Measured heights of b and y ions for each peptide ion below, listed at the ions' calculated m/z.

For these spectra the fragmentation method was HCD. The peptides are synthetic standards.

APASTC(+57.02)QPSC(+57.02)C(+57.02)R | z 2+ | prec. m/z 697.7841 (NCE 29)
169.097	30	b2
240.134	32	b3
327.166	13	b4
428.214	6	b5
578.221	9	y9 2+
662.266	78	y11 2+
679.265	100	y5
716.303	34	b7
807.324	22	y6
967.354	29	y7
1068.402	32	y8
1155.434	37	y9
1226.471	23	y10

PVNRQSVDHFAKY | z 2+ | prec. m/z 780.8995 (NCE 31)
182.081	2	y1
197.128	3	b2
310.176	30	y2
381.213	16	y3
448.733	13	b8 2+
467.272	6	b4
517.262	100	b9 2+
528.282	11	y4
590.797	61	b10 2+
595.331	2	b5
626.315	57	b11 2+
665.341	18	y5
682.363	5	b6
682.839	2	y11 2+
690.363	43	b12 2+
879.436	4	y7
896.458	78	b8
966.468	2	y8
1033.517	25	b9
1180.586	12	b10
1251.623	12	b11

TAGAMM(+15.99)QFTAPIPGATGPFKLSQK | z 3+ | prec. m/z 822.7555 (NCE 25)
147.113	4	y1
173.092	6	b2
230.114	9	b3
275.171	2	y2
301.151	10	b4
362.203	3	y3
424.255	2	y7 2+
432.191	4	b5
452.766	3	y8 2+
475.287	3	y4
503.290	4	y9 2+
538.809	1	y10 2+
567.319	1	y11 2+
579.227	4	b6
615.846	100	y12 2+
707.285	3	b7
720.914	23	y14 2+
756.433	15	y15 2+
806.956	23	y16 2+
847.504	4	y7
854.354	7	b8
880.491	19	y17 2+
904.525	6	y8
944.520	16	y18 2+
1005.573	5	y9
1018.038	17	y19 2+
1026.438	10	b10
1083.558	8	y20 2+
1147.587	5	y22 2+
1230.684	24	y12
1236.575	9	b12
1440.821	3	y14

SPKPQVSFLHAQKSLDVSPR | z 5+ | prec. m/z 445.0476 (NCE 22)
157.097	9	b3 2+
175.119	2	y1
180.106	1	y3 2+
185.092	5	b2
229.640	2	y4 2+
269.653	9	b5 2+
272.172	10	y2
287.153	1	y5 2+
313.187	4	b3
319.187	7	b6 2+
359.204	21	y3
362.703	3	b7 2+
367.540	1	y10 3+
374.542	7	b10 3+
398.221	1	b11 3+
410.240	1	b4
413.226	11	y11 3+
450.921	8	y12 3+
451.259	10	y8 2+
458.272	19	y4
492.779	2	b9 2+
499.944	17	y13 3+
512.616	1	b14 3+
515.288	3	y9 2+
528.955	100	y14 3+
538.298	24	b5
550.310	3	b15 3+
550.807	15	y10 2+
561.309	2	b10 2+
561.977	27	y15 3+
573.299	11	y5
588.653	3	b16 3+
619.336	8	y11 2+
637.015	52	y17 3+
675.878	2	y12 2+
749.412	1	y13 2+
773.415	2	y7
792.928	2	y14 2+
871.467	1	b8

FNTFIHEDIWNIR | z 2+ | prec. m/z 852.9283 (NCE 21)
175.119	13	y1
262.119	9	b2
288.203	5	y2
363.166	14	b3
402.246	10	y3
510.235	22	b4
541.773	15	y8 2+
588.325	17	y4
598.315	9	y9 2+
623.319	22	b5
671.849	18	y10 2+
701.409	26	y5
722.373	42	y11 2+
760.378	30	b6
765.872	3	b12 2+
779.394	12	y12 2+
816.436	23	y6
889.420	17	b7
945.479	41	y7
1004.447	18	b8
1082.538	100	y8
1117.531	13	b9
1195.622	30	y9
1303.611	7	b10
1342.690	9	y10
1417.654	4	b11
1443.738	5	y11
1530.738	8	b12

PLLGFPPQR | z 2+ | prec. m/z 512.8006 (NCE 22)
175.119	2	y1
211.144	72	b2
324.228	34	b3
381.250	12	b4
400.230	5	y3
407.732	7	y7 2+
464.274	2	y8 2+
497.283	100	y4
528.318	48	b5
625.371	2	b6
644.352	18	y5
701.373	72	y6
814.457	97	y7
927.541	11	y8

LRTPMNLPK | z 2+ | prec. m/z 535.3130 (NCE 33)
147.113	18	y1
234.650	1	b4 2+
244.166	100	y2
270.192	3	b2
300.170	1	b5 2+
350.197	1	y6 2+
357.192	9	b6 2+
357.250	5	y3
371.240	3	b3
413.734	5	b7 2+
462.260	1	b8 2+
471.293	1	y4
478.771	1	y8 2+
599.333	8	b5
602.333	1	y5
699.386	3	y6
713.376	48	b6
800.433	4	y7
826.460	59	b7